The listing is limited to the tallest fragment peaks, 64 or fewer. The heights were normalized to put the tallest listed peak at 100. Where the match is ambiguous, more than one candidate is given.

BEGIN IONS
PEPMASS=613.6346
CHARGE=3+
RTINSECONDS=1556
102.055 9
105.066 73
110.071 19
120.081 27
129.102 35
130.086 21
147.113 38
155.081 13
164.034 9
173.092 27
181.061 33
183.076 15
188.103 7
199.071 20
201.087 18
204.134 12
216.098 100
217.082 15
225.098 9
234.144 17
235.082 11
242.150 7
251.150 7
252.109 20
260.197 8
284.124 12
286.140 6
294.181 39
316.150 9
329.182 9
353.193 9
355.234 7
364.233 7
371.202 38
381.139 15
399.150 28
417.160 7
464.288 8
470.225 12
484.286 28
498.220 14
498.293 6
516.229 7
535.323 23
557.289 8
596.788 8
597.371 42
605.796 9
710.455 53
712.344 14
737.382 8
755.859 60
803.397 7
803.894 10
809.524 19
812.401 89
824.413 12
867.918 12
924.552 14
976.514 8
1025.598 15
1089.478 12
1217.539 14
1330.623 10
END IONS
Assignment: SQLSGREEQSSDAGLFK
Chance of being right: 99%
Mods: none | Formula: C76H123N23O30 | Calculated monoisotopic mass: 1837.8806 Da | Matched intensity: 44% | Source protein: RNA-binding protein 6 (RBM6, P78332) | Taxon: Homo sapiens
What each peak is:
  216.098 b2
  812.401 y15++
  755.859 y14++
  294.181 y2
  147.113 y1
  129.102 y1-H2O
  120.081 imm F
  535.323 y5
  130.086 y1-NH3
  199.071 b2-NH3
  712.344 y13++
  867.918 y16-NH3++
  204.134 y3++
  824.413 y8
  803.894 y15-NH3++
  102.055 imm E
  329.182 b3
  737.382 y7
  464.288 y4
  803.397 y15-H2O++
  242.150 internal QL
  188.103 a2

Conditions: Material from Homo sapiens was analysed. Sample conditions: method: Q Exactive, LC-MS/MS. Proteins were proteolysed with trypsin. The data were collected using HCD fragmentation.